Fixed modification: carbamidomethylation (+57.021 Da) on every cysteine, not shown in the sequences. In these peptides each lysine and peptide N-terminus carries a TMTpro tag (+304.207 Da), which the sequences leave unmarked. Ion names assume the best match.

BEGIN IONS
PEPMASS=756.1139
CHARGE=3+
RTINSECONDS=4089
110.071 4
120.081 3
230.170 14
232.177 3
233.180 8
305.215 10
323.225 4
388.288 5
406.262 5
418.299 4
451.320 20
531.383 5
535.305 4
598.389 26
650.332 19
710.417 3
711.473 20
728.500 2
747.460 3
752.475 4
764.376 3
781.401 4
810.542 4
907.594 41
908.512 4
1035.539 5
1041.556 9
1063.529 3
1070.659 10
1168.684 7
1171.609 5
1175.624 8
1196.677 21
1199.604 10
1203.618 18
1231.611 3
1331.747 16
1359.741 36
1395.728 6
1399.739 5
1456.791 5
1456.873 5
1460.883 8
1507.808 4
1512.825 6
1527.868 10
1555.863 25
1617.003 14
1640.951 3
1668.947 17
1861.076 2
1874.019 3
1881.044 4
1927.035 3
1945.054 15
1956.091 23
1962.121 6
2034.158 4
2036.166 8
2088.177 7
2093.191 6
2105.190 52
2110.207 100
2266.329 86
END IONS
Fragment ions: 451.32 -> y1+ +K, 598.39 -> y2+ +F, 711.47 -> y3+ +I, 810.54 -> y4+ +V, 907.59 -> y5+ +P, 1070.66 -> y6+ +Y, 1617.00 -> y9+ +GGK, 1861.08 -> y11+ +ED, 406.26 -> b1+ +T, 535.31 -> b2+ +E, 650.33 -> b3+ +D, 764.38 -> b5+ +GG, 1196.68 -> b6+ +K, 1359.74 -> b7+ +Y, 1456.79 -> b8+ +P, 1555.86 -> b9+ +V, 1668.95 -> b10+ +I, 908.51 -> b11++ +F, 1168.68 -> a6+, 1331.75 -> a7+, 1527.87 -> a9+, 1640.95 -> a10+, 2266.33 -> prec+, 710.42 -> internal-GGKY, 120.08 -> imm. F, 305.22 -> intact tag
Candidate: TEDGGKYPVIFK
Chance of being right: 99%
Chemical formula: C87[13C]21H171N17[15N]6O28 | Monoisotopic mass: 2265.3191 Da | Share of listed intensity explained: 52% | Residues the ladder does not order: none

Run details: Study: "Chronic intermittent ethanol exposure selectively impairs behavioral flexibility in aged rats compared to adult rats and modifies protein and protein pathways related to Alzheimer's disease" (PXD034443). Material from Rattus norvegicus was analysed. Conditions of this sample: material: hippocampus; time: young adult (8 weeks old at start); tmt mix: ethanol gavage and water gavage rats; fraction: 10. The proteins underwent trypsin digestion. What were the spectra measured on? Q Exactive HF.